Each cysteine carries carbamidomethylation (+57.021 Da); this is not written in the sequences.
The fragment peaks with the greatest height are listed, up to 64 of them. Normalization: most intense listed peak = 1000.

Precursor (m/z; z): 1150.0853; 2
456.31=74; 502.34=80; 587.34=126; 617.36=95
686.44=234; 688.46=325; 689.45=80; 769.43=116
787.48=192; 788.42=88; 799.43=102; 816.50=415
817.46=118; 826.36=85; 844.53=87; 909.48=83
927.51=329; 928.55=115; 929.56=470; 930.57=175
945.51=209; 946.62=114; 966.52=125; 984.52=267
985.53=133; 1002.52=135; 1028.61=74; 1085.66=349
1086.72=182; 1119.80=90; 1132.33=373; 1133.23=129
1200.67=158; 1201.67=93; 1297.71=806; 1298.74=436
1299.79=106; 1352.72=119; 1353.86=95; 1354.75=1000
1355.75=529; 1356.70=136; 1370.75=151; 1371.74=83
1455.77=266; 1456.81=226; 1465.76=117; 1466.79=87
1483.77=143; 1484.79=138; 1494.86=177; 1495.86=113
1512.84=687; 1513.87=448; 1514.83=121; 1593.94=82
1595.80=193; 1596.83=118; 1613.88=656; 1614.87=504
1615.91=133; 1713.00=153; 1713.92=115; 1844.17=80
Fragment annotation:
y4	502.34
y5	617.36
y6	688.46
y7	816.50
y8	929.56
y9	1028.61
y10	1085.66
y11	1200.67
y12	1297.71
y13	1354.75
y14	1455.77
y15	1512.84
y16	1613.88
y17	1713.00
b5	456.31
b6	587.34
b7	686.44
b8	787.48
b9	844.53
b10	945.51
b11	1002.52
b15	1370.75
b16	1483.77
y7-NH3	799.43
y15-H2O	1494.86
b8-H2O	769.43
b10-H2O	927.51
b11-H2O	984.52
b15-H2O	1352.72
b16-H2O	1465.76
b17-H2O	1593.94
y6 M+1	689.45
b8 M+1	788.42
y7 M+1	817.46
b10-H2O M+1	928.55
y8 M+1	930.57
b10 M+1	946.62
b11-H2O M+1	985.53
y10 M+1	1086.72
y11 M+1	1201.67
y12 M+1	1298.74
b15-H2O M+1	1353.86
y13 M+1	1355.75
b15 M+1	1371.74
y14 M+1	1456.81
b16 M+1	1484.79
y15-H2O M+1	1495.86
y15 M+1	1513.87
y16 M+1	1614.87
y17 M+1	1713.92
Putative IDs:
  GVDLAMVTGTGPN[Deamidated]GVIQADDVLR, probability 98%
PTMs: deamidation on N13
Chemical formula: C97H163N27O35S
Calculated monoisotopic mass: 2298.1526 Da
Bonds covered: 15 of 22
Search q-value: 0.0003

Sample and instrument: The sample derives from Magallana gigas. Sample details: material: gill mitochondria; extract: phosphoprotein-enriched mitochondrial proteins. Digest: trypsin. MS2 resolution: low (0.5 m/z tolerance).